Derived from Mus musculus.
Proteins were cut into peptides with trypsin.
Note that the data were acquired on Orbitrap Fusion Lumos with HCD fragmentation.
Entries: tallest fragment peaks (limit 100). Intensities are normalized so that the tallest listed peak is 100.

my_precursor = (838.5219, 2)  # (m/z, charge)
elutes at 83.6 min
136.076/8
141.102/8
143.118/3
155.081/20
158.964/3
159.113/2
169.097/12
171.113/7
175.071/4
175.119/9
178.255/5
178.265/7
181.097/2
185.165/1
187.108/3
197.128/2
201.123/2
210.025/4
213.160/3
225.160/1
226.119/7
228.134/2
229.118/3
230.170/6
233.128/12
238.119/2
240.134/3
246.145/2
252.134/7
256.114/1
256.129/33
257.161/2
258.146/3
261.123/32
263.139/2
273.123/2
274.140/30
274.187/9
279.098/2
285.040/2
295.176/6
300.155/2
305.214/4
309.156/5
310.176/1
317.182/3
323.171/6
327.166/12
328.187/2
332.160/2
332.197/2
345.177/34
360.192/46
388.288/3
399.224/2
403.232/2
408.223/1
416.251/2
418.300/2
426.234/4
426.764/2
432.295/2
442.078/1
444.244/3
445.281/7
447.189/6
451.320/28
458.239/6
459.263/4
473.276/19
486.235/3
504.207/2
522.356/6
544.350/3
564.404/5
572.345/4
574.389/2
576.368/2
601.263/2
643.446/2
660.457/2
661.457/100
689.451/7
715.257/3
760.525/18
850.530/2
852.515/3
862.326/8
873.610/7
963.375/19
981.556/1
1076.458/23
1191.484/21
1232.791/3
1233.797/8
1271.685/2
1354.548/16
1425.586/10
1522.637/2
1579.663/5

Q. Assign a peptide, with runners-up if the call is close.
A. SSVAVPYVIVPLK[+304.2071] (confidence 99%)

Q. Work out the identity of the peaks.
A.
136.076: imm. Y
175.071: b2
240.134: int SVA-H2O
246.145: a3
256.129: b3-H2O
258.146: int SVA
274.140: b3
305.214: tag ion
317.182: a4
327.166: b4-H2O
345.177: b4
360.192: int VPY
416.251: a5
426.234: b5-H2O
444.244: b5
451.320: y1
459.263: int VPYV
473.276: int PYVI
564.404: y2
572.345: int PYVIV
643.446: y3-H2O
661.457: y3
760.525: y4
873.610: y5
1232.791: y8

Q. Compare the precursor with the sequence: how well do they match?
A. +2.8 ppm, based on a calculated m/z of 838.5195.

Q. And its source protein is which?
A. Complement C3 (C3, P01027), residues 892 to 904; number of other genes with the same peptide: 1.

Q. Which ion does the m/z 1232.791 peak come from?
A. The ion observed at m/z 1232.791 is y8. It represents the last 8 residues (PYVIVPLK), charge 1+.

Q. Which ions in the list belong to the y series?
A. y1, y2, y3, y4, y5 and y8.